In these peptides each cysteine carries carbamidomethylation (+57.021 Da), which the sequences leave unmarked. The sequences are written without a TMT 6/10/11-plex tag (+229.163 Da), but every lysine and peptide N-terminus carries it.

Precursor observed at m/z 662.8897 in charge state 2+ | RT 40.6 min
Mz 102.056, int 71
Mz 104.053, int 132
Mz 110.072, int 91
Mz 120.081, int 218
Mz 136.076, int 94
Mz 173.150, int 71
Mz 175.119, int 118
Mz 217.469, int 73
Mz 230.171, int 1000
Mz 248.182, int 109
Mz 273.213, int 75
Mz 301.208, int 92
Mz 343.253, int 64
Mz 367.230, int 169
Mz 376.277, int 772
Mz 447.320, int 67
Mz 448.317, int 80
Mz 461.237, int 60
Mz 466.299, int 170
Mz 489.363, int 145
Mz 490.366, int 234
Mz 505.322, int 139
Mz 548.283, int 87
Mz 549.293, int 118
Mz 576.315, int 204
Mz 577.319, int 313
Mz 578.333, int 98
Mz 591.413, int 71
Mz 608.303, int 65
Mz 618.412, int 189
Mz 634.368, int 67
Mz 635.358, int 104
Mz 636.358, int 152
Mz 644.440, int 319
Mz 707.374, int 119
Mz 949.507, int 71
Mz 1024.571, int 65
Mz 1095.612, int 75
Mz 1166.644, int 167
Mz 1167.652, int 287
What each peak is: 376.277 y1 +K, 505.322 y2 +E, 618.412 y3 +L, 1024.571 y6 +CFV, 301.208 b1 +A, 461.237 b2 +C, 608.303 b3 +F, 707.374 b4 +V, 949.507 b6 +LE, 273.213 a1, 102.056 imm E, 120.081 imm F, 230.171 cleaved tag
Best hit: ACFVLEK
Reliability: very strong, 99%
PTMs: only the fixed ones; Monoisotopic mass: 1323.7626 Da; Precursor error: +1.7 ppm; Matched intensity: 44%; Cleavages seen: 6 of 6; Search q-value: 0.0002; From protein: Melanoma-associated antigen D1 (Maged1, Q9ES73); Residues: 513-519

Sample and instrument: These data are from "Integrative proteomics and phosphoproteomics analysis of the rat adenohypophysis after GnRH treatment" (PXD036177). Source organism: Rattus norvegicus. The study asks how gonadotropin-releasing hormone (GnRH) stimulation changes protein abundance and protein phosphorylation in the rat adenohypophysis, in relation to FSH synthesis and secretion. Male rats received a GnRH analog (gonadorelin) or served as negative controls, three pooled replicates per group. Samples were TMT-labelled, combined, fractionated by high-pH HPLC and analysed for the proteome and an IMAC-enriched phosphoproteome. The sample: material: adenohypophysis; multiplexed conditions: negative control and GnRH (gonadorelin) treated. Cleavage enzyme: trypsin. MS/MS on Q Exactive HF, fragmentation by HCD.